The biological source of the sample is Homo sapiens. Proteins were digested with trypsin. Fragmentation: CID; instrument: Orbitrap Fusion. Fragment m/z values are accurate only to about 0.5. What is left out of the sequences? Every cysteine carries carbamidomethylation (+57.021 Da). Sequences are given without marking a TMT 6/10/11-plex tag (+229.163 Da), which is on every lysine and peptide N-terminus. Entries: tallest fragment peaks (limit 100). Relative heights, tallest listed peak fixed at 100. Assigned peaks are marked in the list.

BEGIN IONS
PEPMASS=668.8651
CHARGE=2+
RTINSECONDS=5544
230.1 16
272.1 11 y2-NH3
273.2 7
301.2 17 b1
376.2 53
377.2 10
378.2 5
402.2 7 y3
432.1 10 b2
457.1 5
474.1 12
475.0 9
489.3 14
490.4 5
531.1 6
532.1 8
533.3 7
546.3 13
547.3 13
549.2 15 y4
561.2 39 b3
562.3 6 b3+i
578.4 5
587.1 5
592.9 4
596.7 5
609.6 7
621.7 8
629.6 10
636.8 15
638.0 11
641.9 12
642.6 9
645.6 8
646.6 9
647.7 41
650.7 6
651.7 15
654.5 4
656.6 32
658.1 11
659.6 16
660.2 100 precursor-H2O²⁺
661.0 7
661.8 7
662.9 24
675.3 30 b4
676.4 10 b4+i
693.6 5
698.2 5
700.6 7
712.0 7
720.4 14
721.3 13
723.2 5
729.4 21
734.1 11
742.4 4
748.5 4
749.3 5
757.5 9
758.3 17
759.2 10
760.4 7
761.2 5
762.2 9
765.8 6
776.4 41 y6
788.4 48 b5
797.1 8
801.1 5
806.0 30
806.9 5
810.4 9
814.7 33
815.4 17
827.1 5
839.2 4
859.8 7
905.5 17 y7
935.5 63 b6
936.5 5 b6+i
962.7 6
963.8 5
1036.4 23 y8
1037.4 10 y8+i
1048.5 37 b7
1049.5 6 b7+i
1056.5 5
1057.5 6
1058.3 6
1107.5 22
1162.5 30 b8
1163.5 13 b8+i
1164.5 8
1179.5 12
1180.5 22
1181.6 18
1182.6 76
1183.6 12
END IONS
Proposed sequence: AMENLFINR (prob. 99%)
Mods: only the fixed ones
Formula: C56[13C]4H98N15[15N]O16S
Monoisotopic mass: 1335.7172 Da
Bond coverage: 8 of 8
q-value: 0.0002
Source protein: Polyunsaturated fatty acid 5-lipoxygenase (ALOX5, P09917)
Stretches of unproven order: none